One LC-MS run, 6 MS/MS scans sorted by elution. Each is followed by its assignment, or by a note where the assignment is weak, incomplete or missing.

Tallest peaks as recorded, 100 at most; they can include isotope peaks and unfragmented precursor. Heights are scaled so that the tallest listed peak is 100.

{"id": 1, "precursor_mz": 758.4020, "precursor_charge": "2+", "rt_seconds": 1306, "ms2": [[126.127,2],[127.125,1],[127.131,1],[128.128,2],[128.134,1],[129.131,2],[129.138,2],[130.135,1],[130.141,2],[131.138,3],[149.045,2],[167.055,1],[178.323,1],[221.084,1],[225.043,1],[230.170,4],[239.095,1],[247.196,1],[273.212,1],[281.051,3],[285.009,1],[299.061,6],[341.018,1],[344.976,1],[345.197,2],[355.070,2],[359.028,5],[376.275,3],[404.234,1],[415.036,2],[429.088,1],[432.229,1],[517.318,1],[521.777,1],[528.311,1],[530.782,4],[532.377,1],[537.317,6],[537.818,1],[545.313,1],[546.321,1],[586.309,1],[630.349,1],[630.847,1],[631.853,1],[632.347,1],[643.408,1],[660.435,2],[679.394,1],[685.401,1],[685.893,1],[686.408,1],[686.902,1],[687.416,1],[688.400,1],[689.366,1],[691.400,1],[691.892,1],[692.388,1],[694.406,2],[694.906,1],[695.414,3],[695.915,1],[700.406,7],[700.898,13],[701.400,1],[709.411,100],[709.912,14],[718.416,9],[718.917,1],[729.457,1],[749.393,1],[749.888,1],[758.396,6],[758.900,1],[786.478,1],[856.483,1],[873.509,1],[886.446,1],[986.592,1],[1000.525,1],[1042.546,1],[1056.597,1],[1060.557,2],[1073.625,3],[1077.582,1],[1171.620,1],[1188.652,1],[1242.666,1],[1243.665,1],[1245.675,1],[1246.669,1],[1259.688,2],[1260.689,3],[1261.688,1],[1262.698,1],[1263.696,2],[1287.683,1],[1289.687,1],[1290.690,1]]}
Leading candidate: [TMT6plex]-DSLSGS[Phospho]QRK[TMT6plex], about even; or [TMT6plex]-DSLS[Phospho]GSQRK[TMT6plex], about even
Interpreted peaks under the best match:
376.275 → y1
532.377 → y2
660.435 → y3
1171.620 → y8
586.309 → y8++
345.197 → b1
432.229 → b2
545.313 → b3
632.347 → b4
689.366 → b5
643.408 → y3-NH3
729.457 → y4-H3PO4
786.478 → y5-H3PO4
873.509 → y6-H3PO4
986.592 → y7-H3PO4
1073.625 → y8-H3PO4
537.317 → y8-H3PO4++
886.446 → b7-H3PO4
1042.546 → b8-H3PO4
521.777 → b8-H3PO4++
404.234 → a2
517.318 → a3
709.411 → precursor-H3PO4++
749.393 → precursor-H2O++
758.396 → precursor++
230.170 → tag ion
126.127 → reporter ion
127.125 → reporter ion
127.131 → reporter ion
128.128 → reporter ion
128.134 → reporter ion
129.131 → reporter ion
129.138 → reporter ion
130.135 → reporter ion
130.141 → reporter ion
131.138 → reporter ion
537.818 → y8-H3PO4++ M+1
709.912 → precursor-H3PO4++ M+1
758.900 → precursor++ M+1

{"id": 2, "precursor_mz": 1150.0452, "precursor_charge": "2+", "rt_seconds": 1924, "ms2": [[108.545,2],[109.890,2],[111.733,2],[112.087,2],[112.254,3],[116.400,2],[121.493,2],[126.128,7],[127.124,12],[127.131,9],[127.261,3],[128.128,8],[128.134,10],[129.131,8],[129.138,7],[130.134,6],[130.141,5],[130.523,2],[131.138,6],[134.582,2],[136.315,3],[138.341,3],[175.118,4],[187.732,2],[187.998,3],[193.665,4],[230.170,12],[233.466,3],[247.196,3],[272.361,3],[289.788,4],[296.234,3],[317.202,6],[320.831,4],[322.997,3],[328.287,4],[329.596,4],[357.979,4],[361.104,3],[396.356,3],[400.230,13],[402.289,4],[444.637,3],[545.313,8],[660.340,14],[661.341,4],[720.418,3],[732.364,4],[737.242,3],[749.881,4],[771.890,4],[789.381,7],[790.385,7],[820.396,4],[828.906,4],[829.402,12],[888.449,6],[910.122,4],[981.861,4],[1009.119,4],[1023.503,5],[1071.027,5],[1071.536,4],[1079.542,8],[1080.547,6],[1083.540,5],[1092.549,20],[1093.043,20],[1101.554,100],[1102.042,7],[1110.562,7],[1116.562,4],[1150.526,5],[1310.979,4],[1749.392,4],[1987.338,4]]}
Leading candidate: [TMT6plex]-SIDDEVVEQRS[Phospho]GSSTPQR, more likely than not; or [TMT6plex]-SIDDEVVEQRSGSST[Phospho]PQR, less likely
Interpreted peaks under the best match:
175.118 → y1
400.230 → y3
732.364 → y7
317.202 → b1
545.313 → b3
660.340 → b4
789.381 → b5
888.449 → b6
1116.562 → b8
828.906 → y15-H3PO4++
402.289 → a2
112.087 → R-NH3 immonium
230.170 → tag ion
126.128 → reporter ion
127.124 → reporter ion
127.131 → reporter ion
128.128 → reporter ion
128.134 → reporter ion
129.131 → reporter ion
129.138 → reporter ion
130.134 → reporter ion
130.141 → reporter ion
131.138 → reporter ion
661.341 → b4 M+1
790.385 → b5 M+1

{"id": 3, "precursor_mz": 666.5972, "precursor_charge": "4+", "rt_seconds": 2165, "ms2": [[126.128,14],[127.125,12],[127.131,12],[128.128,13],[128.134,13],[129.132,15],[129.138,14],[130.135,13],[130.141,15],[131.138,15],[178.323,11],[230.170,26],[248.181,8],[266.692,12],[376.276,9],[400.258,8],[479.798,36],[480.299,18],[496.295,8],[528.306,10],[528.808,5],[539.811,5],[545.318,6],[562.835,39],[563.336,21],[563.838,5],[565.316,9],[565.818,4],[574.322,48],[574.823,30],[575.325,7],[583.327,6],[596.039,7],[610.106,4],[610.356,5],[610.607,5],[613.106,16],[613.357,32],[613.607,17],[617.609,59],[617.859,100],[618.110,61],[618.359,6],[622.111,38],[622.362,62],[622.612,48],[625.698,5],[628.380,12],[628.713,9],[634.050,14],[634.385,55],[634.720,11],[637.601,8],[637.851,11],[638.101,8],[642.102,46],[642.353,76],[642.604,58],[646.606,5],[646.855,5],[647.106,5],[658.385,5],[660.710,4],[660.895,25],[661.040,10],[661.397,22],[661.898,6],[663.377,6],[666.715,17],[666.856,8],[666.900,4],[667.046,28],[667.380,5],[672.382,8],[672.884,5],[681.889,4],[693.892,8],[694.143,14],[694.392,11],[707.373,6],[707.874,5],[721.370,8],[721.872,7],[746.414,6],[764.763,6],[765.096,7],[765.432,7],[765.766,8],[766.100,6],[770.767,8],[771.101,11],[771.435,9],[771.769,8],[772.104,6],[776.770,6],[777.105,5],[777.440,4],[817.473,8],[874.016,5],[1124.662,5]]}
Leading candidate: [TMT6plex]-TSSK[TMT6plex]ESS[Phospho]PVPS[Phospho]PTLDRK[TMT6plex], highly likely
Interpreted peaks:
376.276 → y1
266.692 → y2++
479.798 → y6++
496.295 → b5++
539.811 → b6++
721.370 → b9++
1124.662 → y8-H3PO4
562.835 → y8-H3PO4++
660.895 → y10-H3PO4++
574.322 → b7-H3PO4++
672.382 → b9-H3PO4++
642.102 → precursor-H3PO4++++
230.170 → tag ion
126.128 → reporter ion
127.125 → reporter ion
127.131 → reporter ion
128.128 → reporter ion
128.134 → reporter ion
129.132 → reporter ion
129.138 → reporter ion
130.135 → reporter ion
130.141 → reporter ion
131.138 → reporter ion
480.299 → y6++ M+1
563.336 → y8-H3PO4++ M+1
563.838 → y8-H3PO4++ M+2
574.823 → b7-H3PO4++ M+1
575.325 → b7-H3PO4++ M+2
642.353 → precursor-H3PO4++++ M+1
642.604 → precursor-H3PO4++++ M+2
661.397 → y10-H3PO4++ M+1
661.898 → y10-H3PO4++ M+2
672.884 → b9-H3PO4++ M+1
721.872 → b9++ M+1

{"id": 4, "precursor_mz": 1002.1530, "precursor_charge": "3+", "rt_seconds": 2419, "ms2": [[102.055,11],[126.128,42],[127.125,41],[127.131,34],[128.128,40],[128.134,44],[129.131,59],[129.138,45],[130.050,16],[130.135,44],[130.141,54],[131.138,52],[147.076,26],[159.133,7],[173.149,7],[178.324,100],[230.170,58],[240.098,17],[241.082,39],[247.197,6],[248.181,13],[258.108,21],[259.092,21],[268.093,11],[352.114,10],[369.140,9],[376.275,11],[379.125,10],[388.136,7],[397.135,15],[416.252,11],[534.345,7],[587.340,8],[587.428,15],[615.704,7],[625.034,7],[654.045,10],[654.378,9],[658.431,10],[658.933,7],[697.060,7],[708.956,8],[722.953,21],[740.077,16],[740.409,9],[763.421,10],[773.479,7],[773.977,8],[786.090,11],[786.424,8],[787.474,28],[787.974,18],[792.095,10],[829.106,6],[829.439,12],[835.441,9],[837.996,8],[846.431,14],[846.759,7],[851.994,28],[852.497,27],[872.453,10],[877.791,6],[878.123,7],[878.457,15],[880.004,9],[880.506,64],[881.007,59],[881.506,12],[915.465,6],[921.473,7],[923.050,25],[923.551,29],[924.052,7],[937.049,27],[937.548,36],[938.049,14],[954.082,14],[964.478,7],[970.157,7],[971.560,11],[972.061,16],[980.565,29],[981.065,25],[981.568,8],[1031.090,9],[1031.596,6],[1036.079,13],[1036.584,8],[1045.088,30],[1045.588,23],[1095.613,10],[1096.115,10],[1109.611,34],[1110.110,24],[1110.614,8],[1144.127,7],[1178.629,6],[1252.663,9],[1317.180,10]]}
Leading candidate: [TMT6plex]-K[TMT6plex]LEK[TMT6plex]EEEEGISQES[Phospho]SEEEQ, about even; or [TMT6plex]-K[TMT6plex]LEK[TMT6plex]EEEEGISQESS[Phospho]EEEQ, less likely
Interpreted peaks under the best match:
147.076 → y1
587.428 → b1
658.431 → b5++
722.953 → b6++
787.474 → b7++
851.994 → b8++
880.506 → b9++
937.049 → b10++
980.565 → b11++
258.108 → y2-H2O
259.092 → y2-NH3
388.136 → y3-NH3
971.560 → b11-H2O++
1036.079 → b12-NH3++
102.055 → E immonium
230.170 → tag ion
126.128 → reporter ion
127.125 → reporter ion
127.131 → reporter ion
128.128 → reporter ion
128.134 → reporter ion
129.131 → reporter ion
129.138 → reporter ion
130.135 → reporter ion
130.141 → reporter ion
131.138 → reporter ion
658.933 → b5++ M+1
787.974 → b7++ M+1
852.497 → b8++ M+1
881.007 → b9++ M+1
881.506 → b9++ M+2
937.548 → b10++ M+1
938.049 → b10++ M+2
972.061 → b11-H2O++ M+1
981.065 → b11++ M+1
981.568 → b11++ M+2
1036.584 → b12-NH3++ M+1

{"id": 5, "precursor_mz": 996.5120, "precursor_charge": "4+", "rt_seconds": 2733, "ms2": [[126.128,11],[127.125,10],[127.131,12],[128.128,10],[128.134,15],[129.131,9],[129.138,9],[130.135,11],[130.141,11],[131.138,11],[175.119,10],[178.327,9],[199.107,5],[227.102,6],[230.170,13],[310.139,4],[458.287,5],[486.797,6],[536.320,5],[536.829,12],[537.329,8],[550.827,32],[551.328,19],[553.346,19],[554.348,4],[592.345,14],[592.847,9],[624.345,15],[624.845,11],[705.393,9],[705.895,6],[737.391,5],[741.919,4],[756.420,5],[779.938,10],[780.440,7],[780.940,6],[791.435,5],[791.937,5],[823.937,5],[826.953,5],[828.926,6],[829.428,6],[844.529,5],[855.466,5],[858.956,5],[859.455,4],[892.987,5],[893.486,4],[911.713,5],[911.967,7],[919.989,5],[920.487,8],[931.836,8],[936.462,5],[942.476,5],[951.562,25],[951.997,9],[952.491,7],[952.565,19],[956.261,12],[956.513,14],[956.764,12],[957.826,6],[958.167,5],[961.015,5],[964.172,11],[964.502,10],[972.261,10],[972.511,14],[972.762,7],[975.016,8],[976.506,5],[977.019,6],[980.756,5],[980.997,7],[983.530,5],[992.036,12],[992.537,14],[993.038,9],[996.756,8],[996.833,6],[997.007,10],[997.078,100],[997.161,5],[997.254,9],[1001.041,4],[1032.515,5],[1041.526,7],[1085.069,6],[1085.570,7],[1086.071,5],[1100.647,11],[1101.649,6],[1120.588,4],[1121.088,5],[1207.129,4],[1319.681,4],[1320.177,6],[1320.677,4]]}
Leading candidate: [TMT6plex]-K[TMT6plex]EQAGQM[Oxidation]PETAAGEPTPEPPRTSS[Phospho]PTSLPPLAR, more likely than not; or [TMT6plex]-K[TMT6plex]EQAGQM[Oxidation]PETAAGEPTPEPPRTS[Phospho]SPTSLPPLAR, less likely
Interpreted peaks under the best match:
175.119 → y1
553.346 → y5
951.562 → y9
828.926 → y15++
844.529 → b3
458.287 → b4++
486.797 → b5++
1100.647 → b6
550.827 → b6++
624.345 → b7++
737.391 → b9++
858.956 → b12++
536.320 → y5-NH3
779.938 → y15-H3PO4++
892.987 → y17-H3PO4++
992.036 → y19-H3PO4++
1032.515 → y19-NH3++
1085.069 → y21-H3PO4++
1120.588 → y22-H3PO4++
1319.681 → y26-H3PO4++
199.107 → internal-PT
227.102 → internal-PE
230.170 → tag ion
126.128 → reporter ion
127.125 → reporter ion
127.131 → reporter ion
128.128 → reporter ion
128.134 → reporter ion
129.131 → reporter ion
129.138 → reporter ion
130.135 → reporter ion
130.141 → reporter ion
131.138 → reporter ion
551.328 → b6++ M+1
554.348 → y5 M+1
624.845 → b7++ M+1
780.440 → y15-H3PO4++ M+1
780.940 → y15-H3PO4++ M+2
829.428 → y15++ M+1
859.455 → b12++ M+1
893.486 → y17-H3PO4++ M+1
952.565 → y9 M+1
992.537 → y19-H3PO4++ M+1
993.038 → y19-H3PO4++ M+2
1085.570 → y21-H3PO4++ M+1
1086.071 → y21-H3PO4++ M+2
1101.649 → b6 M+1
1121.088 → y22-H3PO4++ M+1
1320.177 → y26-H3PO4++ M+1
1320.677 → y26-H3PO4++ M+2

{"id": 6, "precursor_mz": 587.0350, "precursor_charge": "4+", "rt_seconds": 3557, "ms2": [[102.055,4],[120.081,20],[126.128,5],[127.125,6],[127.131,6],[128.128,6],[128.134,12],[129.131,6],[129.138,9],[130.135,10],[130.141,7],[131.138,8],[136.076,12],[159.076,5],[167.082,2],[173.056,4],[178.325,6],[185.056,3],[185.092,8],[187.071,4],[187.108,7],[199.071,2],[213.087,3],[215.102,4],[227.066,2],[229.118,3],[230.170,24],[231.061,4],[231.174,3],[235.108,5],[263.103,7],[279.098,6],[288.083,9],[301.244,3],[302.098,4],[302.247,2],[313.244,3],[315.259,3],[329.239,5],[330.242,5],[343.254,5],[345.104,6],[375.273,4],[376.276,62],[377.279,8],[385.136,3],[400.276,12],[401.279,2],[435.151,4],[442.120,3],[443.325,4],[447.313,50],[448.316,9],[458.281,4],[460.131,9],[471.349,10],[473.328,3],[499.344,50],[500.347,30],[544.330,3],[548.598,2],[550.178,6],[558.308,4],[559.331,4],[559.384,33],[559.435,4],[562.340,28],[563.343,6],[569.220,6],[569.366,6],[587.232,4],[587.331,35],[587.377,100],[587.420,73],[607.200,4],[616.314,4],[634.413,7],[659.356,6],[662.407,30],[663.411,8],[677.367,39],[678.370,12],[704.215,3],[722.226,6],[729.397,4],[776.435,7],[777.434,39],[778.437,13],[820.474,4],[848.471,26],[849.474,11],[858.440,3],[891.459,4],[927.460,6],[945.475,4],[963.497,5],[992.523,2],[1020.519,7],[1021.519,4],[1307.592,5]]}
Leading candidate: [TMT6plex]-LGVYDADGDGDFDVDDAK[TMT6plex], almost certain
Interpreted peaks:
376.276 → y1
447.313 → y2
562.340 → y3
677.367 → y4
776.435 → y5
891.459 → y6
343.254 → b1
400.276 → b2
499.344 → b3
662.407 → b4
777.434 → b5
848.471 → b6
963.497 → b7
1020.519 → b8
1307.592 → b11
544.330 → y3-H2O
659.356 → y4-H2O
315.259 → a1
471.349 → a3
634.413 → a4
820.474 → a6
992.523 → a8
159.076 → internal-DA-CO
173.056 → internal-DG
187.071 → internal-DA
187.108 → internal-DV-CO
215.102 → internal-DV
231.061 → internal-DD
235.108 → internal-DF-CO
263.103 → internal-DF
279.098 → internal-YD
288.083 → internal-DGD
302.098 → internal-DAD
345.104 → internal-DGDG
435.151 → internal-DGDF
120.081 → F immonium
136.076 → Y immonium
230.170 → tag ion
126.128 → reporter ion
127.125 → reporter ion
127.131 → reporter ion
128.128 → reporter ion
128.134 → reporter ion
129.131 → reporter ion
129.138 → reporter ion
130.135 → reporter ion
130.141 → reporter ion
131.138 → reporter ion
231.174 → tag ion M+1
377.279 → y1 M+1
401.279 → b2 M+1
448.316 → y2 M+1
500.347 → b3 M+1
563.343 → y3 M+1
663.411 → b4 M+1
678.370 → y4 M+1
778.437 → b5 M+1
849.474 → b6 M+1
1021.519 → b8 M+1

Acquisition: Sample origin: Mus musculus. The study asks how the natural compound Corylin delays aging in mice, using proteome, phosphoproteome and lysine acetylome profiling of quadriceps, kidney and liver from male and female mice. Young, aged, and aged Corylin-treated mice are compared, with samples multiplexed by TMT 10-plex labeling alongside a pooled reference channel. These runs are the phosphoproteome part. Recorded for this sample: strain: C57BL/6J; material: quadriceps muscle; extract: TiO2 phosphopeptide enrichment (acetyl-lysine flow-through); sex: male; mixed groups: young, aged, aged + Corylin, pooled reference. The digest was prepared with trypsin. MS used: Orbitrap Fusion Lumos.